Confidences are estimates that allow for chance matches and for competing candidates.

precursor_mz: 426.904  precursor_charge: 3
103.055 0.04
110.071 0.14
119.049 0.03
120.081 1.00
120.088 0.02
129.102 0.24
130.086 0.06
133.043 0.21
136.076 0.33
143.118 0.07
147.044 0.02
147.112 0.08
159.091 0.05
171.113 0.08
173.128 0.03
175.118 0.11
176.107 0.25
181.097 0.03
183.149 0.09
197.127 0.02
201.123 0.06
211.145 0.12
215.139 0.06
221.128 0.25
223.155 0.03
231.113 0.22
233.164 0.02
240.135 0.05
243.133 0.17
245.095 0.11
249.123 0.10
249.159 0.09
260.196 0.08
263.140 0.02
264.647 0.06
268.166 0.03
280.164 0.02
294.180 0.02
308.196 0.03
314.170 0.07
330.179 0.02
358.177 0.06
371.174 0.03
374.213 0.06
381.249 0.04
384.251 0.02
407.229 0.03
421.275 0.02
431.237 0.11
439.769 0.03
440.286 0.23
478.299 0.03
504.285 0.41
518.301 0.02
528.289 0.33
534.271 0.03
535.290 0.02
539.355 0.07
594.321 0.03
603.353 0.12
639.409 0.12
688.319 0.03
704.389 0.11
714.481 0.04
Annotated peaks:
175.118,y1
374.213,y4
431.237,y5
528.289,y6
264.647,y6^2
688.319,y7
171.113,b2
268.166,b3
381.249,b4
478.299,b5
143.118,a2
133.043,Imm-C(cam)
Top candidate: VAPLPIC(cam)PGGAAR (prob. 90%)
Molecular formula: C56H95N17O15S | Monoisotopic mass: 1277.6914 Da | Bond coverage: 9 of 12 | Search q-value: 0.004 | Protein: Prolactin (PRL, P01236) | Location: 26-38 | Taxon: Homo sapiens | Observed mass: 1277.690 Da | Cleavage: one end was not made by the enzyme | Order not shown by the fragments: V1-A2, G10-A12

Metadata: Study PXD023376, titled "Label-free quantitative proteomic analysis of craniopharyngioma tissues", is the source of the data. Sampled organism(s): Homo sapiens. Sample conditions: material: tumor tissue; clinical group: adamantinomatous craniopharyngioma. Digestion of the proteins employed trypsin. Measured on Q Exactive Plus (HCD).